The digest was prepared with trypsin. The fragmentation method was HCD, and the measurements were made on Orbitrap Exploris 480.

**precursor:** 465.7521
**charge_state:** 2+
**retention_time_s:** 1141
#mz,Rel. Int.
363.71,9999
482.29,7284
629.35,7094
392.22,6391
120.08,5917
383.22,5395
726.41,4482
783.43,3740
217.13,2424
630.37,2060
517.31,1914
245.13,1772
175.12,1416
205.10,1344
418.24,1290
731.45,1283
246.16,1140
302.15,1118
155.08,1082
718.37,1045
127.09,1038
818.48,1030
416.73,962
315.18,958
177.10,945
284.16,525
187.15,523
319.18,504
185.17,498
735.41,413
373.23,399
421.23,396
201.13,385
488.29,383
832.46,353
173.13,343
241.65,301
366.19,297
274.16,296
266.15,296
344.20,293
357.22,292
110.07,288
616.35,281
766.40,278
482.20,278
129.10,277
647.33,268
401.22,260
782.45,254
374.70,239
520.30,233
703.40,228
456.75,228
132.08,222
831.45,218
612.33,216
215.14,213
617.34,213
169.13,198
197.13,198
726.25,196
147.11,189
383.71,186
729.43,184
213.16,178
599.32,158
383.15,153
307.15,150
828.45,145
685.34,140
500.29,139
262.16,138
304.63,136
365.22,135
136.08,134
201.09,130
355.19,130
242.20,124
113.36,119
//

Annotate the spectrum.
175.12: y1, 246.16: y2, 383.22: y3, 482.29: y4, 241.65: y4 2+, 629.35: y5, 315.18: y5 2+, 726.41: y6, 363.71: y6 2+, 783.43: y7, 392.22: y7 2+, 205.10: b2, 302.15: b3, 366.19: y3-NH3, 612.33: y5-NH3, 355.19: y6-NH3 2+, 766.40: y7-NH3, 383.71: y7-NH3 2+, 177.10: a2, 274.16: a3, 456.75: precursor-H2O 2+, 127.09: internal-GP-CO, 155.08: internal-GP, 217.13: internal-PF-CO, 245.13: internal-PF, 344.20: internal-PFV, 110.07: immonium H, 120.08: immonium F

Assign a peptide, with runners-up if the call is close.
FGPFVHAR
Est. probability: 0.99

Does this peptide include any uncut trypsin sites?
It has none.